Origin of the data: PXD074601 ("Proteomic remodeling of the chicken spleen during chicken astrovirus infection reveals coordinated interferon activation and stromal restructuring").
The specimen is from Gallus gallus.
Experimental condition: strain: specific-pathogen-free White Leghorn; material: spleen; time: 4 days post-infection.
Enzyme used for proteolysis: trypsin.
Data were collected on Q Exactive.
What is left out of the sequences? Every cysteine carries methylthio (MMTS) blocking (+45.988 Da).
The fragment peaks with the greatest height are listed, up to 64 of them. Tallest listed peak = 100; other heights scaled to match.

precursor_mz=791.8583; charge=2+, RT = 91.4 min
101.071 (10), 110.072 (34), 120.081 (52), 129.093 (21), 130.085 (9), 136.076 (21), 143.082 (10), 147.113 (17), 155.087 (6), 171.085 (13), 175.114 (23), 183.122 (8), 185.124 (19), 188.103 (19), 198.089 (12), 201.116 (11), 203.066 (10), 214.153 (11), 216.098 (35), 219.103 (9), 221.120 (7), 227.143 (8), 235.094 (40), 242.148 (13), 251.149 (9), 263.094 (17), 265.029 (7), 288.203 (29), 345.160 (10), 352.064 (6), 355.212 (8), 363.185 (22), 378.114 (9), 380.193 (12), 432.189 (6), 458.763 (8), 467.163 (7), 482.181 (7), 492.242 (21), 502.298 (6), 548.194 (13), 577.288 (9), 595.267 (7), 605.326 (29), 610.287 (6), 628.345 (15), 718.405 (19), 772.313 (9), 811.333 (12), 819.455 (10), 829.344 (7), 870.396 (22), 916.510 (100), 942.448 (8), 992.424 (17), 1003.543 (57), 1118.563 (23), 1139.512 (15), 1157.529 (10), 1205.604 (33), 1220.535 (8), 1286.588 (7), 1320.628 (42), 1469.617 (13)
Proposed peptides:
- LCDSDSPTLLETSR, 0.99
Chemical formula: C63H107N17O26S2
Monoisotopic mass: 1581.7015 Da
Precursor mass error: +0.4 ppm
Intensity explained: 38%
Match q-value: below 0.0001
Protein match: Serum amyloid A like 1 (SAAL1, A0A8V1A1K4)
Organism: Gallus gallus
Observed mass: 1581.702 Da
Stretches of unproven order: T12-R14
Peak labels:
101.071 10 n/a
110.072 34 n/a
120.081 52 n/a
129.093 21 n/a
130.085 9 n/a
136.076 21 n/a
143.082 10 n/a
147.113 17 n/a
155.087 6 n/a
171.085 13 n/a
175.114 23 n/a
183.122 8 n/a
185.124 19 n/a
188.103 19 n/a
198.089 12 n/a
201.116 11 n/a
203.066 10 n/a
214.153 11 n/a
216.098 35 n/a
219.103 9 n/a
221.120 7 n/a
227.143 8 n/a
235.094 40 a2
242.148 13 n/a
251.149 9 n/a
263.094 17 n/a
265.029 7 n/a
288.203 29 n/a
345.160 10 n/a
352.064 6 internal-CDS
355.212 8 n/a
363.185 22 n/a
378.114 9 b3
380.193 12 n/a
432.189 6 n/a
458.763 8 y8++
467.163 7 n/a
482.181 7 n/a
492.242 21 y4
502.298 6 n/a
548.194 13 n/a
577.288 9 n/a
595.267 7 n/a
605.326 29 y5
610.287 6 n/a
628.345 15 n/a
718.405 19 y6
772.313 9 n/a
811.333 12 n/a
819.455 10 y7
829.344 7 n/a
870.396 22 n/a
916.510 100 y8
942.448 8 n/a
992.424 17 n/a
1003.543 57 y9
1118.563 23 y10
1139.512 15 n/a
1157.529 10 n/a
1205.604 33 y11
1220.535 8 b11
1286.588 7 n/a
1320.628 42 y12
1469.617 13 y13